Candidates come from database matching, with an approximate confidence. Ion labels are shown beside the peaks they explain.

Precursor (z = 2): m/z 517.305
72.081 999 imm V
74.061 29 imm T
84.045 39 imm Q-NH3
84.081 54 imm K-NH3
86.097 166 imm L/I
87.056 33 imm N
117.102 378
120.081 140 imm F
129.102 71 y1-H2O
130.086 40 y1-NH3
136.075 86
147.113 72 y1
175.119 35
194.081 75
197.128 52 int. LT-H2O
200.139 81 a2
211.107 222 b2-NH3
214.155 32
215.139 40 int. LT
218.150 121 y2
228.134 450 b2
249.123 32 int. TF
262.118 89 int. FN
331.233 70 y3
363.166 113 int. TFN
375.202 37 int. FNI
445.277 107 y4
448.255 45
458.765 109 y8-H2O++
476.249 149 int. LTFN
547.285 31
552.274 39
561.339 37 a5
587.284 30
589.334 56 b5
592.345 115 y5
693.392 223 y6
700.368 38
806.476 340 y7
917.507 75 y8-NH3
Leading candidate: VQLTFNIAK
Estimated probability: 0.99
Mods: none | Molecular formula: C48H80N12O13 | Calculated monoisotopic mass: 1032.5968 Da | Backbone bonds with an ion: 7 of 8 | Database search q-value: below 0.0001 | Protein match: Sn-glycerol-3-phosphate ABC transporter ATP-binding protein UgpC (ugpC, A0AAX1K3J9) | Taxon: Streptococcus mutans | Measured neutral mass: 1032.595 Da | Order not fixed by the main ion series: V1-Q2

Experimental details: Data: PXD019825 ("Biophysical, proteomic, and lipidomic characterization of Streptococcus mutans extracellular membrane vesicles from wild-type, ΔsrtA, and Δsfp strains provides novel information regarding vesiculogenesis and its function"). The biological material was derived from Streptococcus mutans serotype C. Experimental condition: material: cytoplasmic membrane; medium: Terleckyj defined medium; genotype: srtA deletion. Protein digestion was performed with trypsin. Instrument for these spectra: Q Exactive HF.